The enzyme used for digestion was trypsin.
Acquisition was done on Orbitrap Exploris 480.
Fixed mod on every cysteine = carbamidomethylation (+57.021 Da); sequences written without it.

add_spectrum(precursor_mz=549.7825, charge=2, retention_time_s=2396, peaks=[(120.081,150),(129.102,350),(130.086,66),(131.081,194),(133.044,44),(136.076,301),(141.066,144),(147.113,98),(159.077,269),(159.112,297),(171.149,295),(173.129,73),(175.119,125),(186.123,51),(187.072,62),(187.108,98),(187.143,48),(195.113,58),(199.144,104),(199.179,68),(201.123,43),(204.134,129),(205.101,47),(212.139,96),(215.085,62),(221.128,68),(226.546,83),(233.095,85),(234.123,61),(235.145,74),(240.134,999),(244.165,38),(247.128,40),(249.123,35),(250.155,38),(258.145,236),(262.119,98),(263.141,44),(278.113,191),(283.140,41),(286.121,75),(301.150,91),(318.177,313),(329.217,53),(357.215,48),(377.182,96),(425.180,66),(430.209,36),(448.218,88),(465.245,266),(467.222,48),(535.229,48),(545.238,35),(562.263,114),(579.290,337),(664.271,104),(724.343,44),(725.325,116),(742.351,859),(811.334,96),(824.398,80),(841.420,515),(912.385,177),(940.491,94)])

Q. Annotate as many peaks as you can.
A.
147.113 y1 +K
204.134 y2 +G
318.177 y3 +N
465.245 y4 +F
579.290 y5 +N
742.351 y6 +Y
841.420 y7 +V
940.491 y8 +V
159.077 b2 +GT
258.145 b3 +V
357.215 b4 +V
129.102 y1-H2O
130.086 y1-NH3
186.123 y2-H2O
187.108 y2-NH3
301.150 y3-NH3
448.218 y4-NH3
562.263 y5-NH3
725.325 y6-NH3
824.398 y7-NH3
141.066 b2-H2O
240.134 b3-H2O
131.081 a2
329.217 a4
171.149 int(VV-CO)
173.129 int(TV-CO)
199.144 int(VV)
201.123 int(TV)
234.123 int(NF-CO)
235.145 int(VY-CO)
262.119 int(NF)
263.141 int(VY)
278.113 int(YN)
377.182 int(VYN)
425.180 int(YNF)
120.081 F immonium
136.076 Y immonium

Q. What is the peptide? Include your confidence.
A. GTVVYNFNGK
P(correct): 0.99